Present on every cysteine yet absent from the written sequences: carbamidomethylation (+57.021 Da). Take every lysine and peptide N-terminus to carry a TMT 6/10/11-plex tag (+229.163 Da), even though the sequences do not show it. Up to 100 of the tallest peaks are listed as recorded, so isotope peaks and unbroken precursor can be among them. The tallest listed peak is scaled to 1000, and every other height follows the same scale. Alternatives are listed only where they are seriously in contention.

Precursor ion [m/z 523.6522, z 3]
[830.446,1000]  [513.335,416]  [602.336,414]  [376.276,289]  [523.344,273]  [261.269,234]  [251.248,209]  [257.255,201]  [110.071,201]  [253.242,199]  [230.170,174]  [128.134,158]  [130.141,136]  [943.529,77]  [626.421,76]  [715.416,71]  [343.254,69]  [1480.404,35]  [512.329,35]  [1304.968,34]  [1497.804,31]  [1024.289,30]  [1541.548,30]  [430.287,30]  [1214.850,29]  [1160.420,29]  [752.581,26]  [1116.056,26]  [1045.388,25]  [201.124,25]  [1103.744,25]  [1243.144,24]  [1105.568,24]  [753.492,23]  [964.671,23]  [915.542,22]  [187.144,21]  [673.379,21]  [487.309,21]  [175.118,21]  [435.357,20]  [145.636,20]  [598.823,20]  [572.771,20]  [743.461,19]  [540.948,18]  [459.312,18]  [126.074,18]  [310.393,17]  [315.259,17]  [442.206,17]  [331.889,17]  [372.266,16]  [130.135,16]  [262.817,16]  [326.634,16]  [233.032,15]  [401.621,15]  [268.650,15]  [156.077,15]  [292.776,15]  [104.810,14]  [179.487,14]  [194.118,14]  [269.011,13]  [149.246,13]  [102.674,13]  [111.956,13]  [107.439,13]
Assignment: LSGDIDLIHK (prob. 99%)
Modifications: only the fixed ones | Formula: C65[13C]8H123N15[15N]2O20 | Theoretical neutral mass: 1567.9339 Da | Mass error: +0.5 ppm | Bonds covered: 9 of 9 | Organism: Mytilus galloprovincialis | Observed mass: 1567.935 Da | Residues whose order the peaks leave open: none
Peak annotations: 110.07 [imm H], 128.13 [tag reporter], 130.14 [tag reporter], 130.14 [tag reporter], 230.17 [intact tag], 315.26 [a1+], 343.25 [b1+], 376.28 [y1+], 430.29 [b2+], 459.31 [a3+], 487.31 [b3+], 513.34 [y2+], 602.34 [b4+], 626.42 [y3+], 715.42 [b5+], 830.45 [b6+], 915.54 [a7+], 943.53 [b7+]

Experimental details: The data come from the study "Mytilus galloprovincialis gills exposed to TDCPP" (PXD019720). The sample material stems from Mytilus galloprovincialis. Recorded for this sample: run type: fraction series; material: gills; mixed conditions: control, solvent control (acetone) and TDCPP 10 µg/L at 7 and 28 days; extract: high pH reversed-phase peptide fraction; fraction: fraction 5. Enzyme: trypsin. The mass spectrometer was LTQ Orbitrap Elite.